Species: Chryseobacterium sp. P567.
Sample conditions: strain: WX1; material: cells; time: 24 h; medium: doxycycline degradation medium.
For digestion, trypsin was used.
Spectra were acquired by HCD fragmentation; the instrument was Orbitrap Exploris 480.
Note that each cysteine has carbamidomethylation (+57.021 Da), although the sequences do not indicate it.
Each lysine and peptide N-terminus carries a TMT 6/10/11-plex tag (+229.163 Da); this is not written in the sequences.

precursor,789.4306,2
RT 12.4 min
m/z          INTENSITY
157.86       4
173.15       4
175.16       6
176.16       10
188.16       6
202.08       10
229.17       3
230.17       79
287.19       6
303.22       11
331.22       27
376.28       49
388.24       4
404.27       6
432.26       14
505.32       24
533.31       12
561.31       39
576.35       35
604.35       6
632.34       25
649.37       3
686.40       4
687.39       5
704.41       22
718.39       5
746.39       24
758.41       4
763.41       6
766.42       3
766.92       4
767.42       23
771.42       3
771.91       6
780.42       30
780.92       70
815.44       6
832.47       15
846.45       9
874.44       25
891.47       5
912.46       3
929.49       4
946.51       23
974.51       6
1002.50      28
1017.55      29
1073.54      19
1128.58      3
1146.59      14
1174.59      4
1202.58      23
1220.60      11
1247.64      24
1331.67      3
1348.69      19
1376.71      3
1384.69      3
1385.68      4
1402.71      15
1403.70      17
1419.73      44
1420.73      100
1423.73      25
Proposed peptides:
1. TTEANQQAEK, 99%
Modified residues: only the fixed ones | Molecular formula: C60[13C]8H114N16[15N]2O24 | Theoretical neutral mass: 1576.8462 Da | Precursor error: +0.3 ppm | Bond coverage: 9 of 9 | Measured neutral mass: 1576.847 Da
Fragment ions: y_1 (376.28), y_2 (505.32), y_3 (576.35), y_4 (704.41), y_5 (832.47), y_6 (946.51), y_7 (1017.55), y_8 (1146.59), y_9 (1247.64), b_1 (331.22), b_2 (432.26), b_3 (561.31), b_4 (632.34), b_5 (746.39), b_6 (874.44), b_7 (1002.50), b_8 (1073.54), b_9 (1202.58), y_4-H2O (686.40), y_4-NH3 (687.39), y_5-NH3 (815.44), y_6-NH3 (929.49), y_8-H2O (1128.58), a_1 (303.22), a_2 (404.27), a_3 (533.31), a_4 (604.35), a_5 (718.39), a_6 (846.45), a_7 (974.51), a_9 (1174.59), precursor-H2O++ (780.42), precursor-NH3++ (780.92), whole tag (230.17)